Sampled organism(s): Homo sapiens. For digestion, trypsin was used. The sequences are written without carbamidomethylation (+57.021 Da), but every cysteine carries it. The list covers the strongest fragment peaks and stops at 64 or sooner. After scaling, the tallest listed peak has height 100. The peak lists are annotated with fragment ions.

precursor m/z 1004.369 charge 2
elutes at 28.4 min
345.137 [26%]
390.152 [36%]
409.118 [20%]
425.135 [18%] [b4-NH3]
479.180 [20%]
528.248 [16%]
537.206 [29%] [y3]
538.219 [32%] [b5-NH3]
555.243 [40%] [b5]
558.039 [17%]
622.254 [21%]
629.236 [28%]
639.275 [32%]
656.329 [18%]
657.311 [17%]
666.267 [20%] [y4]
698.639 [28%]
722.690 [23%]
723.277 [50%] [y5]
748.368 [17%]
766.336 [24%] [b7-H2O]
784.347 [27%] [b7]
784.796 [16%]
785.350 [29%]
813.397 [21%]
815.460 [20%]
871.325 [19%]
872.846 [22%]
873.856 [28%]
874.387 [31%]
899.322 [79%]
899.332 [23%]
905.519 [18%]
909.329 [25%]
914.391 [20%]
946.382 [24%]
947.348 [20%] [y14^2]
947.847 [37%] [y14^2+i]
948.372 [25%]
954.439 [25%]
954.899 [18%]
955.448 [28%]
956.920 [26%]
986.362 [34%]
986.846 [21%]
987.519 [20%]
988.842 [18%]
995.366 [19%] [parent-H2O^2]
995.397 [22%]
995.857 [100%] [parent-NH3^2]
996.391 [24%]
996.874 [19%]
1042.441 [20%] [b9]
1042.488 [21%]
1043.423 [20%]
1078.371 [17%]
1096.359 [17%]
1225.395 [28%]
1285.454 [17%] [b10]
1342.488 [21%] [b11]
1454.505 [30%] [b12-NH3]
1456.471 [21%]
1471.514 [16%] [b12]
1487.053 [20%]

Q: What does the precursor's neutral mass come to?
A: The neutral mass is 2006.723 Da, from (m/z − 1.00728) × 2.

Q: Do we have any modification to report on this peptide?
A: Yes, modified as follows: phosphorylation on Y10 and phosphorylation on Y14.

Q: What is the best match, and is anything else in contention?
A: NPDDITQEEY[Phospho]GEFY[Phospho]K, 0.90; alternatively NPDDIT[Phospho]QEEYGEFY[Phospho]K, 0.10

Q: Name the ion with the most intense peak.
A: The peak at m/z 995.857 belongs to parent-NH3^2, i.e. the whole peptide after loss of ammonia.

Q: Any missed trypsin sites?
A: None present.

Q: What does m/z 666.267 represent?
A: The ion observed at m/z 666.267 is y4. It represents the last 4 residues (EFYK), charge 1+.